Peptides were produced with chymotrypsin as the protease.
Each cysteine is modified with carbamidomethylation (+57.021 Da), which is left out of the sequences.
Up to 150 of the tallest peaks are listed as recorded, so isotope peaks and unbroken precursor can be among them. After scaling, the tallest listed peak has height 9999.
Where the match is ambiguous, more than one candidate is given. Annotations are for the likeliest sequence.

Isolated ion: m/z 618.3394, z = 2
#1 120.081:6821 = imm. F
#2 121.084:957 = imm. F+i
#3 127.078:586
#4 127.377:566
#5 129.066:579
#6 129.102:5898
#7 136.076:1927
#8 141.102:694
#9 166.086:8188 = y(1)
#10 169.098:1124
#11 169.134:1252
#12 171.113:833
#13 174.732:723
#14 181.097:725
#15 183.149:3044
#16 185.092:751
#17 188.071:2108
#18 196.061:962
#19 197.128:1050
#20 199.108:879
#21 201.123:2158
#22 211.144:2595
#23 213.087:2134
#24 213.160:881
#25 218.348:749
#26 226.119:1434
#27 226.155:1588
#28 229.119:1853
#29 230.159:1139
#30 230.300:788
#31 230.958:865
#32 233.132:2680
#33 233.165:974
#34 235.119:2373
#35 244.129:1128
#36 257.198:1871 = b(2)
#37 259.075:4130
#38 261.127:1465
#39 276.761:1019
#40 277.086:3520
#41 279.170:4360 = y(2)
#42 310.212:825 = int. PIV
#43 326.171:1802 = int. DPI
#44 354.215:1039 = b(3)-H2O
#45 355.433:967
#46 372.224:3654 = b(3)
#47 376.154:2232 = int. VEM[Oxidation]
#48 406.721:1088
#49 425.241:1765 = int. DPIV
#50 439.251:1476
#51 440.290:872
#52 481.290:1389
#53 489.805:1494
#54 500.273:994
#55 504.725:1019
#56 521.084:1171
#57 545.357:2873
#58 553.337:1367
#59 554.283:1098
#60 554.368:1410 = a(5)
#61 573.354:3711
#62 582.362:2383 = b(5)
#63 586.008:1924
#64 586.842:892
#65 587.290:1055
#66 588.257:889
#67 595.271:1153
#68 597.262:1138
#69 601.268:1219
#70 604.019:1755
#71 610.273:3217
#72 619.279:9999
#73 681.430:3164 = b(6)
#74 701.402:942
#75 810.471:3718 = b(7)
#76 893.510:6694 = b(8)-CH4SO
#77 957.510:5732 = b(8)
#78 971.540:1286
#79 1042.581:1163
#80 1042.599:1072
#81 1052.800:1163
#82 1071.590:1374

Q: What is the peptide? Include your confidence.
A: KKDPIVEM[Oxidation]LF, probability 0.99

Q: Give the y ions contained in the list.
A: y1 and y2.

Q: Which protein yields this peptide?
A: tRNA (guanine-N(7)-)-methyltransferase (metl-1, Q23126), residues 218 to 227.

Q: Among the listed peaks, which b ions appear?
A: b2, b3, b5, b6, b7 and b8.